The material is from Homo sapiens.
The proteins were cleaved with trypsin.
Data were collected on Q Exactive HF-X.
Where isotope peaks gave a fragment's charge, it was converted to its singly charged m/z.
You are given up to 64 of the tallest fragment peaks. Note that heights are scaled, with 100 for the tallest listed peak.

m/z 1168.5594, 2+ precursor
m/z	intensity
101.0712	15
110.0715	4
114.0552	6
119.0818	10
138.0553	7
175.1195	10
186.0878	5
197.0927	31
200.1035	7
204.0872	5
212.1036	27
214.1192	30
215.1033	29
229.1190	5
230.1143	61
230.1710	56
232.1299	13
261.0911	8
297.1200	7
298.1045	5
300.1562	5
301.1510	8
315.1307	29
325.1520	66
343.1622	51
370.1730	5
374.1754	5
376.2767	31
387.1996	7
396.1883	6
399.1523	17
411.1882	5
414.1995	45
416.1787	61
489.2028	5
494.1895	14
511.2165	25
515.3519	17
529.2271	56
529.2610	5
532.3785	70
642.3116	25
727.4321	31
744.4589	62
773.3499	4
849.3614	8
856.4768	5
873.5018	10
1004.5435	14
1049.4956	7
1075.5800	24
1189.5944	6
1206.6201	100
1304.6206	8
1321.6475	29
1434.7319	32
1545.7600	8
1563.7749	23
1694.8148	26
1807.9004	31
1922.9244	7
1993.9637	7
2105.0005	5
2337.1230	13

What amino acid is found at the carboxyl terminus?
K (lysine).

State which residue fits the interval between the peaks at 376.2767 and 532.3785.
The separation is 156.1018, consistent with arginine (R) at residue mass 156.1011.

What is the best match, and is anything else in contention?
(+42.01)-ATQADLMELDMAMEPDRK(+229.16) (0.99)

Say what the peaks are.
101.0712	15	immonium Q
110.0715	4	?
114.0552	6	b1
119.0818	10	?
138.0553	7	?
175.1195	10	?
186.0878	5	?
197.0927	31	b2-H2O
200.1035	7	int. QA
204.0872	5	?
212.1036	27	int. TQ-H2O
214.1192	30	?
215.1033	29	b2
229.1190	5	int. DL
230.1143	61	int. TQ
230.1710	56	intact tag
232.1299	13	?
261.0911	8	int. ME
297.1200	7	?
298.1045	5	?
300.1562	5	int. ADL
301.1510	8	int. TQA
315.1307	29	int. QAD
325.1520	66	b3-H2O
343.1622	51	b3
370.1730	5	?
374.1754	5	int. LME
376.2767	31	y1
387.1996	7	?
396.1883	6	b4-H2O
399.1523	17	?
411.1882	5	?
414.1995	45	b4
416.1787	61	int. TQAD
489.2028	5	int. DLME
494.1895	14	?
511.2165	25	b5-H2O
515.3519	17	y2-NH3
529.2271	56	b5
529.2610	5	?
532.3785	70	y2
642.3116	25	b6
727.4321	31	y4-NH3
744.4589	62	y4
773.3499	4	b7
849.3614	8	?
856.4768	5	y5-NH3
873.5018	10	y5
1004.5435	14	y6
1049.4956	7	?
1075.5800	24	y7
1189.5944	6	y8-NH3
1206.6201	100	y8
1304.6206	8	y9-NH3
1321.6475	29	y9
1434.7319	32	y10
1545.7600	8	y11-H2O
1563.7749	23	y11
1694.8148	26	y12
1807.9004	31	y13
1922.9244	7	y14
1993.9637	7	y15
2105.0005	5	y16-NH3
2337.1230	13	?

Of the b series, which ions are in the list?
b1, b2, b3, b4, b5, b6 and b7.

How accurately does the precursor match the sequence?
Error in ppm: -0.8 (calculated m/z 1168.5603).

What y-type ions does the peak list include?
y1, y2, y4, y5, y6, y7, y8, y9, y10, y11, y12, y13, y14 and y15.